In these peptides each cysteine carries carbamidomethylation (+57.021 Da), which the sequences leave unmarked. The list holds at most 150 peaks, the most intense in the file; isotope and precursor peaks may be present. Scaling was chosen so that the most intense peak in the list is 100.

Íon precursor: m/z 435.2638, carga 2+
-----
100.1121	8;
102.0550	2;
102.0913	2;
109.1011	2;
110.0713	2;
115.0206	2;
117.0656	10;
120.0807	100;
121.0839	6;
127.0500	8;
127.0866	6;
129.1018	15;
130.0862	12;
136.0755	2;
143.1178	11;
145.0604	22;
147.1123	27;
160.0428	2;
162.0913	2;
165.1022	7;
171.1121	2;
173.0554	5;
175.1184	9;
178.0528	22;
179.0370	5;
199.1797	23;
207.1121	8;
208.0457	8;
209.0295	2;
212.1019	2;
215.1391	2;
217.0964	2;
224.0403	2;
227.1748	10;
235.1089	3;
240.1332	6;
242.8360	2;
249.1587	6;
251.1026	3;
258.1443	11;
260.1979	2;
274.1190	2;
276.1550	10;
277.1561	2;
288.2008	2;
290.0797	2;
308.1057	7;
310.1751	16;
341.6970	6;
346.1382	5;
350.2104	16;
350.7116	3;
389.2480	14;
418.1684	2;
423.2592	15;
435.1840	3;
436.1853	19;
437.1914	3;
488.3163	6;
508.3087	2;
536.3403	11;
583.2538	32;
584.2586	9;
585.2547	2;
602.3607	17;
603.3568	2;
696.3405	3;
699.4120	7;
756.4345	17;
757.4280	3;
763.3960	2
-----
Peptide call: IGPNVTIR (confidence 99%)
Modifications: none | Formula: C38H68N12O11 | Mass error: -0.0 ppm | Matched intensity: 18% | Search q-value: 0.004 | Measured neutral mass: 868.513 Da
What each peak is:
143.1178  a_2
171.1121  b_2
175.1184  y_1
288.2008  y_2
341.6970  y_6-NH3++
350.2104  y_6++
350.7116  y_6++ isotope
389.2480  y_3
488.3163  y_4
602.3607  y_5
699.4120  y_6
756.4345  y_7

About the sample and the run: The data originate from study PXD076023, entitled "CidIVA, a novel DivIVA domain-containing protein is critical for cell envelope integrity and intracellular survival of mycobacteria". Sample details: organism: Mycobacterium smegmatis; material: cell lysate immunoprecipitate; treatment: anti-FLAG pull-down; time: 12 h growth. Enzymatic digestion was performed using trypsin. The spectra come from orbitrap, and fragmentation was by HCD.